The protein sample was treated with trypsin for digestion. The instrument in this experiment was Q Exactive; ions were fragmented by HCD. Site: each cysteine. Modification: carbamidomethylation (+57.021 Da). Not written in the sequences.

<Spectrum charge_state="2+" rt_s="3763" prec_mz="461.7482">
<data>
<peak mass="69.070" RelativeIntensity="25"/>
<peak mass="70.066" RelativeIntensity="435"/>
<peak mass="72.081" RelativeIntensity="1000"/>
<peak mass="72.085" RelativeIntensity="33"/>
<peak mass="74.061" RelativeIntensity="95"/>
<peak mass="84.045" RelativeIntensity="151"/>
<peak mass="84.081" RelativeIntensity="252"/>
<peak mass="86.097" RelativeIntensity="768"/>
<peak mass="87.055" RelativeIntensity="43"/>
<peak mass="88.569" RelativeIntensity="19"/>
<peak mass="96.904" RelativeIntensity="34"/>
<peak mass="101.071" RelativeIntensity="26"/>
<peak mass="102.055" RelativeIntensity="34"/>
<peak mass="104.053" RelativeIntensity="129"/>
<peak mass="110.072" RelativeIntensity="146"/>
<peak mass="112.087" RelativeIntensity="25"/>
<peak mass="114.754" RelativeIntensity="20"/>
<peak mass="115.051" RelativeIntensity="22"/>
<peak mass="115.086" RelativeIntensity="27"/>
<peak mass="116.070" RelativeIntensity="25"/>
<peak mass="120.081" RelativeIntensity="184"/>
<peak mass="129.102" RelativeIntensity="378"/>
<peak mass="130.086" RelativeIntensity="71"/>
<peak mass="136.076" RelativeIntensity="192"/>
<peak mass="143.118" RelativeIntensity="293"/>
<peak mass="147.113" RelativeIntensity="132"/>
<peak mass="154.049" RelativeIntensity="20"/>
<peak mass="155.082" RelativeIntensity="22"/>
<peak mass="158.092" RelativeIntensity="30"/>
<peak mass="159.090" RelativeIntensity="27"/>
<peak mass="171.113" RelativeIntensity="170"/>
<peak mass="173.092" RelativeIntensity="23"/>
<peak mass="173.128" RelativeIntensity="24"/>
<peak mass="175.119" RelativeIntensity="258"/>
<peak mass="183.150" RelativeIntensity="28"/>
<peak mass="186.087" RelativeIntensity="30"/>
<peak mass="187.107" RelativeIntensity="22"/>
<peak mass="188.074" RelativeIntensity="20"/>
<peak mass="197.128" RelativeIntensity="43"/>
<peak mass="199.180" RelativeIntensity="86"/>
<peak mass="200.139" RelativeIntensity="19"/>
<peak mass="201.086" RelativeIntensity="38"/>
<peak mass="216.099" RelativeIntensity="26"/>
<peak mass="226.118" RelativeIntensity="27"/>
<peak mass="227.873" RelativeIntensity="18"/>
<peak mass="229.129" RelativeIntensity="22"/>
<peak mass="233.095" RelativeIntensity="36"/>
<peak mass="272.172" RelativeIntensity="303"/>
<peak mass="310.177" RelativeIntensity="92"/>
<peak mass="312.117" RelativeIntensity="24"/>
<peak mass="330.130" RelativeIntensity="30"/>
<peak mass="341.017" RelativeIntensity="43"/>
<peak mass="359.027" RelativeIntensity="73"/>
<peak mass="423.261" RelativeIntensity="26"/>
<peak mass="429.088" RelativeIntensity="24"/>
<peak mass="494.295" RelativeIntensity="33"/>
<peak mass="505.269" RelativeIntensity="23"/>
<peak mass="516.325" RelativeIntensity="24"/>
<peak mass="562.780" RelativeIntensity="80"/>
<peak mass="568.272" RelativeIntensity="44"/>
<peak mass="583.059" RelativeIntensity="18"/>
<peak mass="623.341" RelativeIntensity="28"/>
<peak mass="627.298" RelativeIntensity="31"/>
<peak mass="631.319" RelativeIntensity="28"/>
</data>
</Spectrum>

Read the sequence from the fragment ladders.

With a charge of 2+, the precursor at m/z 461.7482 amounts to 921.482 Da as a neutral molecule.

y ladder (C-terminus first), start = water + proton (19.018):
y1 147.113: +128.095 = K
y2 310.177: +163.064 = Y
y3 423.261: +113.084 = L/I
y4 494.295: +71.034 = A
y5 623.341: +129.046 = E
Difference between MH+ and the last y ion: 299.15 = tentatively L/I + W, order unknown

From these steps alone: [299.15 Da]EALYK. L = Leu or Ile.

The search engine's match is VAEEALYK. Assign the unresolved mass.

299.15 = VAE (calculated 299.148)
Its calculated mass is 921.481 Da, and the precursor gives 921.482.

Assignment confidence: confident, 99%
What each peak is: 72.08 (Imm-V) | 84.05 (Imm-E-H2O) | 84.08 (Imm-K-NH3) | 86.10 (Imm-L/I) | 102.06 (Imm-E) | 129.10 (y1-H2O) | 130.09 (y1-NH3) | 136.08 (Imm-Y) | 143.12 (a2) | 147.11 (y1) | 171.11 (b2) | 173.09 (internal AE-CO) | 201.09 (internal AE) | 310.18 (y2) | 312.12 (internal AEE-H2O) | 330.13 (internal AEE) | 423.26 (y3) | 494.30 (y4) | 623.34 (y5)